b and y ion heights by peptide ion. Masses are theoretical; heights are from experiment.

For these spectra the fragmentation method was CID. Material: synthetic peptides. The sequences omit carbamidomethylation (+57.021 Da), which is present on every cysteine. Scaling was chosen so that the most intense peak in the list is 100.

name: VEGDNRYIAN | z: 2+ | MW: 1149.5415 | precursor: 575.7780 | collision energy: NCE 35
# M/Z	I	assignment
204.098	22	y2
229.118	18	b2
286.140	3	b3
317.182	8	y3
336.159	1	b6++
375.698	9	y6++
401.167	9	b4
417.691	5	b7++
461.723	14	y8++
474.233	24	b8++
480.245	8	y4
509.751	78	b9++
515.210	7	b5
526.244	15	y9++
636.346	9	y5
671.311	11	b6
750.389	16	y6
834.374	19	b7
865.416	1	y7
922.438	62	y8
947.458	100	b8
1018.495	62	b9
1051.480	3	y9

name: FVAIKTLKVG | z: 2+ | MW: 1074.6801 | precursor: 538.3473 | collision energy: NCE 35
# M/Z	I	assignment
175.108	4	y2
247.144	17	b2
303.203	4	y3
318.181	11	b3
323.218	2	y6++
379.760	3	y7++
387.250	3	b7++
415.279	43	y8++
416.287	6	y4
431.265	6	b4
451.297	16	b8++
464.813	15	y9++
500.831	100	b9++
517.334	18	y5
559.360	2	b5
645.429	21	y6
660.408	12	b6
758.513	11	y7
773.492	11	b7
829.551	38	y8
901.587	14	b8
928.619	4	y9

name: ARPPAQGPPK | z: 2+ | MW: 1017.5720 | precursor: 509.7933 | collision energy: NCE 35
# M/Z	I	assignment
228.146	32	b2
244.166	9	y2
247.148	2	b5++
339.688	11	b7++
341.218	29	y3
388.214	10	b8++
396.224	8	y8++
398.240	22	y4
436.741	13	b9++
474.275	3	y9++
493.288	11	b5
526.298	1	y5
597.336	7	y6
621.347	32	b6
678.368	53	b7
694.388	8	y7
775.421	14	b8
791.441	100	y8
872.474	3	b9

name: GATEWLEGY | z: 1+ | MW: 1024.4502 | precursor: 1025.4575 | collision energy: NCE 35
# M/Z	I	assignment
481.229	4	y4
545.235	15	b5
658.320	46	b6
667.309	18	y5
787.362	100	b7
796.351	5	y6
844.384	73	b8
897.399	9	y7

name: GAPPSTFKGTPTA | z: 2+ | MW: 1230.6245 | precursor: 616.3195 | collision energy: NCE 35
# M/Z	I	assignment
288.155	2	y3
511.251	2	b6
552.290	100	y11++
571.796	2	b12++
944.484	3	b10
1006.520	2	y10

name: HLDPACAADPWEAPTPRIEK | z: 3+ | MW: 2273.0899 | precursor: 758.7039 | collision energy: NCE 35
# M/Z	I	assignment
251.150	6	b2
276.155	2	y2
321.700	2	y5++
366.177	11	b3
372.224	1	y6++
389.239	1	y3
418.690	3	b8++
420.751	8	y7++
456.269	7	y8++
476.203	2	b9++
520.790	2	y9++
534.267	3	b5
613.830	2	y10++
617.769	5	b11++
642.393	12	y5
662.356	100	y11++
682.290	12	b12++
694.298	8	b6
717.809	8	b13++
719.870	5	y12++
743.441	9	y6
765.335	3	b7
766.335	2	b14++
790.907	3	y14++
816.859	2	b15++
836.372	8	b8
840.494	39	y7
870.922	28	y15++
906.441	2	y16++
911.531	19	y8
943.436	4	b17++
951.399	71	b9
954.967	67	y17++
999.978	2	b18++
1012.481	48	y18++
1040.573	10	y9
1048.452	3	b10
1064.500	5	b19++
1069.023	4	y19++
1226.653	2	y10
1234.531	4	b11
1323.706	10	y11
1363.574	3	b12
1434.611	1	b13

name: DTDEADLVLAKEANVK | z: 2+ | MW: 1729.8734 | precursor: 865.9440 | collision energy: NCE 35
# M/Z	I	assignment
246.181	2	y2
332.109	7	b3
360.224	11	y3
431.261	33	y4
436.764	5	y8++
461.151	17	b4
486.298	10	y9++
532.189	20	b5
542.840	14	y10++
560.304	37	y5
586.296	13	b11++
600.353	17	y11++
635.872	23	y12++
647.216	29	b6
650.817	23	b12++
686.336	10	b13++
688.399	61	y6
700.393	51	y13++
743.357	23	b14++
757.907	33	y14++
759.436	70	y7
760.300	99	b7
792.891	61	b15++
808.430	100	y15++
859.368	5	b8
872.520	45	y8
971.588	76	y9
972.452	71	b9
1043.489	23	b10
1084.672	65	y10
1171.584	8	b11
1199.699	32	y11
1270.737	16	y12
1300.627	25	b12
1371.664	6	b13
1399.779	7	y13
1485.707	7	b14
1514.806	1	y14
1584.775	13	b15

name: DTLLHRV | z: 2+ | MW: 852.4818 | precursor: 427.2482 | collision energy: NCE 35
# M/Z	I	assignment
217.082	16	b2
262.669	6	y4++
274.187	26	y2
319.211	60	y5++
330.166	35	b3
368.709	50	b6++
369.735	64	y6++
411.246	100	y3
443.250	10	b4
524.330	82	y4
580.309	11	b5
637.414	28	y5
736.410	4	b6
738.462	5	y6

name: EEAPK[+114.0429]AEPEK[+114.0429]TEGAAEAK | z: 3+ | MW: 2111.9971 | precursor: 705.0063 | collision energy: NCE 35
# M/Z	I	assignment
218.150	4	y2
259.092	1	b2
330.130	1	b3
418.230	3	y4
489.267	1	y5
509.762	12	y9++
546.288	18	y6
622.810	100	y11++
669.320	4	b5
675.331	12	y7
687.331	10	y12++
719.844	1	b11++
722.849	16	y13++
776.378	22	y8
784.365	7	b12++
843.918	6	y14++
869.400	4	b7
883.913	3	b15++
892.445	29	y15++
927.963	12	y16++
948.435	4	b16++
983.953	1	b17++
1018.516	1	y9

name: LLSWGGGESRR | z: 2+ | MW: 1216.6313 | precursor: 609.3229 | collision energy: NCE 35
# M/Z	I	assignment
175.119	11	y1
227.175	22	b2
302.662	2	y5++
314.207	13	b3
331.220	8	y2
359.683	9	y7++
418.252	67	y3
452.723	26	y8++
496.239	100	y9++
500.287	8	b4
522.267	4	b10++
547.295	4	y4
552.781	27	y10++
557.308	7	b5
661.338	7	y6
671.351	2	b7
718.359	27	y7
800.394	17	b8
887.426	35	b9
904.438	7	y8
991.470	18	y9
1043.527	47	b10

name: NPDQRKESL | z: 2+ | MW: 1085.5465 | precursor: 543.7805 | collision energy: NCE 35
# M/Z	I	assignment
212.103	4	b2
219.134	4	y2
327.130	7	b3
380.719	17	y6++
434.717	23	b7++
438.233	45	y7++
455.188	1	b4
476.271	3	y4
478.233	21	b8++
486.759	100	y8++
611.290	3	b5
632.373	4	y5
739.385	6	b6
760.431	25	y6
868.427	1	b7
875.458	7	y7